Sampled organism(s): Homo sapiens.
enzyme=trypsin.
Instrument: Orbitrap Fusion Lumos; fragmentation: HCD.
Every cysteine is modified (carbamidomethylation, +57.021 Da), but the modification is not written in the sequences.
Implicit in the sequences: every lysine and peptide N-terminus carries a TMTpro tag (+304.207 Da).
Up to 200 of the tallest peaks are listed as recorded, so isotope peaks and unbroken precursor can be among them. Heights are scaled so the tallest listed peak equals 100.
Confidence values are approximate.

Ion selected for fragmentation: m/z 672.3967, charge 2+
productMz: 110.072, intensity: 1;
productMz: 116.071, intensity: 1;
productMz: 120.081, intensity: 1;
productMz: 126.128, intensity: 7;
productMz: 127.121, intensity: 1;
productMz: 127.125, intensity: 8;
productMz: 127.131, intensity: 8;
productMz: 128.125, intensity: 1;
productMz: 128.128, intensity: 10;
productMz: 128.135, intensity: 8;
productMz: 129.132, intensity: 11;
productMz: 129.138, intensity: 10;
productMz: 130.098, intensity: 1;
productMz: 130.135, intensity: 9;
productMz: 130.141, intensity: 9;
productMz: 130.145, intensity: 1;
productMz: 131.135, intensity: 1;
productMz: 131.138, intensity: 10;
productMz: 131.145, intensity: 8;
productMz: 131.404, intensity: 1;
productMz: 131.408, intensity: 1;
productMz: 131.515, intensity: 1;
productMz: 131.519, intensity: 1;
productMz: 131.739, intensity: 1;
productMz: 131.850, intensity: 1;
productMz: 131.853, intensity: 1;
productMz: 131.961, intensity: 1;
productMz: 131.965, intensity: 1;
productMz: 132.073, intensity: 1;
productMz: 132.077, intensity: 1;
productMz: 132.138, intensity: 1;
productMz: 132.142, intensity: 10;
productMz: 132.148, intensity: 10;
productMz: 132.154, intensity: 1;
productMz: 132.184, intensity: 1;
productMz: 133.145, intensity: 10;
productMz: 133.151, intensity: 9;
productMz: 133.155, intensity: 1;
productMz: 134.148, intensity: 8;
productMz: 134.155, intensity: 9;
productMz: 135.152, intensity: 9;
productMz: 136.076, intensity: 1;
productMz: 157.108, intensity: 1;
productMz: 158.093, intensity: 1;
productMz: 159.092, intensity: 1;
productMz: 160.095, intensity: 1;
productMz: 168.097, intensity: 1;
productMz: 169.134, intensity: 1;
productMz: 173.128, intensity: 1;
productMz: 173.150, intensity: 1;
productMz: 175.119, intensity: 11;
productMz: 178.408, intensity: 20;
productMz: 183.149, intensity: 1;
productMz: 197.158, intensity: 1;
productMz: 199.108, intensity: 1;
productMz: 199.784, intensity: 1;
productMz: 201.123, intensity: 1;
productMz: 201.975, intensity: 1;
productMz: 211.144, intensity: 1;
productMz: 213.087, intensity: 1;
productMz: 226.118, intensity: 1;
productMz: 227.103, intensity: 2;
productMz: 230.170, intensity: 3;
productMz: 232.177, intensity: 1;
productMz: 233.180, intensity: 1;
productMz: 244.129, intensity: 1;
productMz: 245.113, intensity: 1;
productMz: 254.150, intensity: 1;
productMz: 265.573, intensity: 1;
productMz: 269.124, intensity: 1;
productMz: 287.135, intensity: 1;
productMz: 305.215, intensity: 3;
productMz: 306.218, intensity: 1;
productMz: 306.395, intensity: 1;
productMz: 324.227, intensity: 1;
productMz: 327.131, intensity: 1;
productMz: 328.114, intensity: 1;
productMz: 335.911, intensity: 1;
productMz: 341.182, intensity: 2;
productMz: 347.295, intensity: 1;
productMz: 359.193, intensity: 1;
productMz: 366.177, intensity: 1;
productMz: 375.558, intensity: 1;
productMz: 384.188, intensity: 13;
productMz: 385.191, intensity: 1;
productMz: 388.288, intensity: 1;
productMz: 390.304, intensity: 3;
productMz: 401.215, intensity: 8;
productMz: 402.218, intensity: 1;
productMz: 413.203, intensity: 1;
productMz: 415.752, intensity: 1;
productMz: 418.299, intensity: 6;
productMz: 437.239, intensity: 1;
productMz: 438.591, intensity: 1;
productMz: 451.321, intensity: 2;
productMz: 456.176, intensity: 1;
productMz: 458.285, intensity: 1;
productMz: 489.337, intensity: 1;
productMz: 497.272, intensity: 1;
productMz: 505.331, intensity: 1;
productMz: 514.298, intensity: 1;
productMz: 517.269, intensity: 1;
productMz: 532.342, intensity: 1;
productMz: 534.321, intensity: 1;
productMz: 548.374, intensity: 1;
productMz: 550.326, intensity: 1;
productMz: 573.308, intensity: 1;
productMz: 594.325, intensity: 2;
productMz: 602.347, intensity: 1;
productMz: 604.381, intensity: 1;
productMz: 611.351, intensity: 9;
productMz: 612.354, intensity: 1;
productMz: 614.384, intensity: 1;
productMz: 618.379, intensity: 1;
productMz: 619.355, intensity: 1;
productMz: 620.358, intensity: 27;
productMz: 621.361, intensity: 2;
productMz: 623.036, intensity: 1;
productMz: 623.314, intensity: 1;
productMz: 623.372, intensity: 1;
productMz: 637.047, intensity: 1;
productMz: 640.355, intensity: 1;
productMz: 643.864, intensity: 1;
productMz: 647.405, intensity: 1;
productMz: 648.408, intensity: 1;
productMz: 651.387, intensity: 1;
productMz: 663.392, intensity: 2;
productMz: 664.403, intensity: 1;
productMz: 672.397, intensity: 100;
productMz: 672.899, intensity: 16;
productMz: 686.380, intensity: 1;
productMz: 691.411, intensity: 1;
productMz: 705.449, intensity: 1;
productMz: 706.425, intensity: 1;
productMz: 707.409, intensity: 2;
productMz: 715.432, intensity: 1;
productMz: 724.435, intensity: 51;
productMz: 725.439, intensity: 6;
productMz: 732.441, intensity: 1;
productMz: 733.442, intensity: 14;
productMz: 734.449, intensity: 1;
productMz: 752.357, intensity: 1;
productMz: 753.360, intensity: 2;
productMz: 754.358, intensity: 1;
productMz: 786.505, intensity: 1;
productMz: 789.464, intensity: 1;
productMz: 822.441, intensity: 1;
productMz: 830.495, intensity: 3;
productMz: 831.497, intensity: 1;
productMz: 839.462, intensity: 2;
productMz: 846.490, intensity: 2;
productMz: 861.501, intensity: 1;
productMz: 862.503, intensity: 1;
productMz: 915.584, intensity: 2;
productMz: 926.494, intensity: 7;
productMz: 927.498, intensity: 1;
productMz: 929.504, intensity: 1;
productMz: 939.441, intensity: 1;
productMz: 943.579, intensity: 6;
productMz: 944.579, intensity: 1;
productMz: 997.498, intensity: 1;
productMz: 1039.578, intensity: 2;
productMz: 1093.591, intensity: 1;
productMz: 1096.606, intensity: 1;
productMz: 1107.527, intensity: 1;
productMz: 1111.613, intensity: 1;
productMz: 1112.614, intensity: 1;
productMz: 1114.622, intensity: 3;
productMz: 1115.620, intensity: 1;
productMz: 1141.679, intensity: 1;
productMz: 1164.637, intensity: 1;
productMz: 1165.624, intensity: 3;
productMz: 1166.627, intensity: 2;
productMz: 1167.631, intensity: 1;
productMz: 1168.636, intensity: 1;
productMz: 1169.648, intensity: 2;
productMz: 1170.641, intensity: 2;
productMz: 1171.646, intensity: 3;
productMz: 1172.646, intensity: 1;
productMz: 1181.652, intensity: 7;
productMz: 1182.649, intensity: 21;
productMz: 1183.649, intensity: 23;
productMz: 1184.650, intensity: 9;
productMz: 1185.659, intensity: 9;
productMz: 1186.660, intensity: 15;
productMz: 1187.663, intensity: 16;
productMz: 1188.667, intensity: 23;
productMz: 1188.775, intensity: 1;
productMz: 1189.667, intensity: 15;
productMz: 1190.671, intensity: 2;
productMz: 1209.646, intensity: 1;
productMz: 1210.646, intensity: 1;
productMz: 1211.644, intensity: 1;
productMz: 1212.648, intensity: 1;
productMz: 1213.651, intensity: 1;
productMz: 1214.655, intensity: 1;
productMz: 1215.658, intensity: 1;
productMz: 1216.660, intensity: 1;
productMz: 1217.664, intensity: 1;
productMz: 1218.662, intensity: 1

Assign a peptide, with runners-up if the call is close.
ISDIPIPER (99%)

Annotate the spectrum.
tag reporter 126.128, tag reporter 127.121, tag reporter 127.125, tag reporter 127.131, tag reporter 128.125, tag reporter 128.128, tag reporter 128.135, tag reporter 129.132, tag reporter 129.138, tag reporter 130.135, tag reporter 130.141, tag reporter 130.145, tag reporter 131.135, tag reporter 131.138, tag reporter 131.145, tag reporter 132.138, tag reporter 132.142, tag reporter 132.148, tag reporter 132.154, tag reporter 133.145, tag reporter 133.151, tag reporter 133.155, tag reporter 134.148, tag reporter 134.155, tag reporter 135.152, y1-H2O 157.108, y1-NH3 158.093, y1 175.119, int(IP-CO) 183.149, int(PE-CO) 199.108, int(IP) 211.144, int(PE) 227.103, y2-NH3 287.135, intact tag 305.215, intact tag 13C 306.218, int(IPI) 324.227, y3-NH3 384.188, y3-NH3 13C 385.191, a1 390.304, y3 401.215, y3 13C 402.218, int(SDIP) 413.203, b1 418.299, int(PIPE) 437.239, y4-NH3 497.272, b2 505.331, y4 514.298, y5-NH3 594.325, b3-H2O 602.347, y5 611.351, y5 13C 612.354, b3 620.358, b3 13C 621.361, parent-H2O 2+ 663.392, parent 2+ 672.397, parent 2+ 13C 672.899, a4 705.449, y6-H2O 706.425, y6-NH3 707.409, b4-H2O 715.432, y6 724.435, y6 13C 725.439, b4 733.442, b4 13C 734.449, y7-NH3 822.441, b5 830.495, b5 13C 831.497, y7 839.462, a6 915.584, y8 926.494, y8 13C 927.498, b6 943.579, b6 13C 944.579

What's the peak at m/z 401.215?
The signal at m/z 401.215 is annotated y3: the last 3 residues (PER), charge 1+.